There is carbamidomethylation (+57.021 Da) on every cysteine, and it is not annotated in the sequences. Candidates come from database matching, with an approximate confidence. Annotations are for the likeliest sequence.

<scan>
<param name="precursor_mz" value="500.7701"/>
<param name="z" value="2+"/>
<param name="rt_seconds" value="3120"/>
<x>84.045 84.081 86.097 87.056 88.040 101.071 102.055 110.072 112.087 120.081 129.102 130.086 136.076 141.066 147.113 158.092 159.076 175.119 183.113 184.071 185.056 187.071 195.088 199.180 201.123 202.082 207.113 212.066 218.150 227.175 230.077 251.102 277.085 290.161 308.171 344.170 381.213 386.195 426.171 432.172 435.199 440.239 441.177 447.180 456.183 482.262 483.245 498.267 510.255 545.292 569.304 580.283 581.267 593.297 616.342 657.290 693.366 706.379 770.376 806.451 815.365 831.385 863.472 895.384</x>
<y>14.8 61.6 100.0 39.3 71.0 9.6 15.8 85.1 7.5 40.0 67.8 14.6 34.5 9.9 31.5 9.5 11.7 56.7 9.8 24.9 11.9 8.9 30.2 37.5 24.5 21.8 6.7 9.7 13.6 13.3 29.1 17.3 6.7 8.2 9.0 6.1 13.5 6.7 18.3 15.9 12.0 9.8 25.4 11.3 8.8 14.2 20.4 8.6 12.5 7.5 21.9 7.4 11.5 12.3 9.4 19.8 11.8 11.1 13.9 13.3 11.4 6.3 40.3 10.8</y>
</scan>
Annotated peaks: [(86.097, "imm(L/I)"), (110.072, "imm(H)"), (175.119, "y1"), (863.472, "y8"), (87.056, "imm(N)"), (136.076, "imm(Y)"), (195.088, "b2"), (806.451, "y7"), (693.366, "y6"), (158.092, "y1-NH3"), (308.171, "b3"), (290.161, "b3-H2O"), (112.087, "imm(R-NH3)"), (580.283, "y5")]
Possible peptides:
1) HGLINAGYR [confident]
Chemical formula: C44H69N15O12; Mass error: +0.6 ppm; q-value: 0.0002; Source protein: Sarcosine dehydrogenase, mitochondrial (SARDH, Q9UL12); Residues: 758-766; Organism: Homo sapiens

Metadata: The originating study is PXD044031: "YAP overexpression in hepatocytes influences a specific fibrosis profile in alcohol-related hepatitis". The sample under study is from Homo sapiens. For digestion, trypsin was used. Which instrument and fragmentation? Q Exactive Plus and HCD.